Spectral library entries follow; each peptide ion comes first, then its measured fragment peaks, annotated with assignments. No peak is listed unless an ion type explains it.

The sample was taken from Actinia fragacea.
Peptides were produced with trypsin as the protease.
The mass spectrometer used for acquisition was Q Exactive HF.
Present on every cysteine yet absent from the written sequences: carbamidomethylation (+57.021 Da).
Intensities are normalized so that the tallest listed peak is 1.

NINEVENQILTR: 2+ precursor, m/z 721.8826
175.1186, 0.135 y1
200.1388, 1.000 a2
211.1072, 0.038 b2-NH3
216.0974, 0.075 int NE-CO
226.0817, 0.052 int NE-H2O
228.1337, 0.354 b2
244.0922, 0.223 int NE
276.1658, 0.151 y2
325.1498, 0.074 b3-NH3
342.1764, 0.110 b3
343.1600, 0.095 int NEV
357.1753, 0.042 int INE
389.2493, 0.214 y3
443.2234, 0.028 a4
454.1911, 0.046 b4-NH3
471.2183, 0.148 b4
502.3333, 0.117 y4
570.2852, 0.021 b5
630.3934, 0.059 y5
727.4078, 0.025 y6-NH3
744.4332, 0.293 y6
855.4669, 0.055 y7-H2O
856.4505, 0.054 y7-NH3
873.4761, 0.682 y7
955.5154, 0.022 y8-NH3
972.5443, 0.514 y8
1083.5774, 0.058 y9-H2O
1101.5867, 0.276 y9
1197.6146, 0.033 y10-H2O
1198.6036, 0.135 y10-NH3
1215.6296, 0.956 y10
Confidence: 99%

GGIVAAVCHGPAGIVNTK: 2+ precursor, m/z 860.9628
129.1018, 0.895 y1-H2O
147.1124, 1.000 y1
200.1393, 0.363 a3
228.1334, 0.545 b3
248.1597, 0.330 y2
362.2026, 0.544 y3
398.2364, 0.374 b5
461.2687, 0.384 y4
662.3406, 0.370 y13++
856.4835, 0.831 y9
993.5389, 0.557 y10
1153.5768, 0.702 y11
1252.6400, 0.466 y12
1394.7073, 0.507 y14
Confidence: 99%